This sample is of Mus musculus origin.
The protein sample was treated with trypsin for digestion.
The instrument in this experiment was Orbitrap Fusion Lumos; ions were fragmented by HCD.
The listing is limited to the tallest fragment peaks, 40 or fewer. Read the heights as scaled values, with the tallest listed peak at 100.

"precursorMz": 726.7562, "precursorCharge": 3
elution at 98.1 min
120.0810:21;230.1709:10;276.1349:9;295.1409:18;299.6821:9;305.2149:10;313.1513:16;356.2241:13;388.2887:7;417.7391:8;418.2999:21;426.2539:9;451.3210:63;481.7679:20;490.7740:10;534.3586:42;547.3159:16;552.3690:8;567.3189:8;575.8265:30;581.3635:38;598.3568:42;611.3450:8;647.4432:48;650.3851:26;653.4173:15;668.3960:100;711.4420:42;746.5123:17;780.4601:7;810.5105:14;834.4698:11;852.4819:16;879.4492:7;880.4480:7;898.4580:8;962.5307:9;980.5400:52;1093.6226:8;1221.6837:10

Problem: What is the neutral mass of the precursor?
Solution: M = (m/z − 1.00728) × 3 = 2177.247 Da.

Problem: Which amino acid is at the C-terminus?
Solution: K = lysine.

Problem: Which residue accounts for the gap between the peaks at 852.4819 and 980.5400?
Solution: Gap 128.0581: glutamine (Q), residue mass 128.0586.

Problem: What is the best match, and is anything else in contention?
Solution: [TMTpro]-LYSPSQIGAFVLM[Oxidation]K[TMTpro] (high, 99%)

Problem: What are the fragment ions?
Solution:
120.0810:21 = immonium F;230.1709:10 = unknown;276.1349:9 = int GAF;295.1409:18 = int PSQ-H2O;299.6821:9 = y_2^2;305.2149:10 = cleaved tag;313.1513:16 = int PSQ;356.2241:13 = y_3^2;388.2887:7 = unknown;417.7391:8 = unknown;418.2999:21 = b_1;426.2539:9 = unknown;451.3210:63 = y_1;481.7679:20 = unknown;490.7740:10 = unknown;534.3586:42 = y_2-CH4SO;547.3159:16 = unknown;552.3690:8 = unknown;567.3189:8 = unknown;575.8265:30 = unknown;581.3635:38 = b_2;598.3568:42 = y_2;611.3450:8 = unknown;647.4432:48 = y_3-CH4SO;650.3851:26 = b_3-H2O;653.4173:15 = unknown;668.3960:100 = b_3;711.4420:42 = y_3;746.5123:17 = y_4-CH4SO;780.4601:7 = unknown;810.5105:14 = y_4;834.4698:11 = b_5-H2O;852.4819:16 = b_5;879.4492:7 = unknown;880.4480:7 = unknown;898.4580:8 = unknown;962.5307:9 = b_6-H2O;980.5400:52 = b_6;1093.6226:8 = b_7;1221.6837:10 = b_9

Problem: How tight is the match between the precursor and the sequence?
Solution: The expected m/z is 726.7545, making the error +2.4 ppm.

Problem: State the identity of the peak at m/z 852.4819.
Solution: m/z: 852.4819 | Ion: b_5 | Description: the first 5 residues (LYSPS), charge 1+

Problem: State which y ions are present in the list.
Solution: y1, y2, y3 and y4.